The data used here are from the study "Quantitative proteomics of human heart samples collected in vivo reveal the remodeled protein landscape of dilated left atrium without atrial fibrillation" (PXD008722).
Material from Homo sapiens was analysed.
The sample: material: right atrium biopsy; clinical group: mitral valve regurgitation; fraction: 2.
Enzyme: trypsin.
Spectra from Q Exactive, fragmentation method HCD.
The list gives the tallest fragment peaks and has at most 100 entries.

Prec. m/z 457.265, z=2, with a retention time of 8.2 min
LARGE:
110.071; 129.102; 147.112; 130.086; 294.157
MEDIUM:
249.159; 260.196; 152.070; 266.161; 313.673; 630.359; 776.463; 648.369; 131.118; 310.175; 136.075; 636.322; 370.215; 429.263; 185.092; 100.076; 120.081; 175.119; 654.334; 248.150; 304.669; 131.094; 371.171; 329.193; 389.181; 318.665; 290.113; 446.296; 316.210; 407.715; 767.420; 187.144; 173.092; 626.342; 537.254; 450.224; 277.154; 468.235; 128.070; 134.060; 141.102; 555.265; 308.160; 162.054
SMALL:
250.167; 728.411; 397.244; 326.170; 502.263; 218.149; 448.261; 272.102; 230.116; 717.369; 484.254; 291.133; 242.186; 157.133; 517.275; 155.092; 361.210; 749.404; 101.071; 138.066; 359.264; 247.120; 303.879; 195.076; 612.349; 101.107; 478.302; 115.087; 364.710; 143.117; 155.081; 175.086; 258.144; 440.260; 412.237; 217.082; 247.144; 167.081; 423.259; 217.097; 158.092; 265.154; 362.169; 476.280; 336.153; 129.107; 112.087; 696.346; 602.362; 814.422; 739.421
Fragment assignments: y1 +K (147.112), y2 +L (260.196), y3 +V (359.264), y4 +S (446.296), y5 +W(+15.99) (648.369), y6 +K (776.463), b2 +HK (266.161), b3 +W(+15.99) (468.235), b4 +S (555.265), b5 +V (654.334), b6 +L (767.420), y1-H2O (129.102), y1-NH3 (130.086), y2-H2O (242.186), y5-H2O (630.359), b2-H2O (248.150), b3-H2O (450.224), b4-H2O (537.254), b5-H2O (636.322), b5-H2O++ (318.665), b6-H2O (749.404), a5 (626.342), a6 (739.421), prec-H2O++ (448.261), int W(+15.99)S-H2O (272.102), int W(+15.99)S (290.113), int W(+15.99)SV-H2O (371.171), int W(+15.99)SV (389.181), int W(+15.99)SVL (502.263), int KW(+15.99)SV (517.275), imm K (101.107), imm H (110.071)
Peptide call: HKW(+15.99)SVLK
Estimated probability: 90%
Could also be: none in contention
Modifications: oxidation on W3
Chemical formula: C43H68N12O10
Calculated monoisotopic mass: 912.5181 Da
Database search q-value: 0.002
From protein: Cytochrome c1, heme protein, mitochondrial (CYC1, P08574)
Protein's organism: Homo sapiens
Order not shown by the fragments: none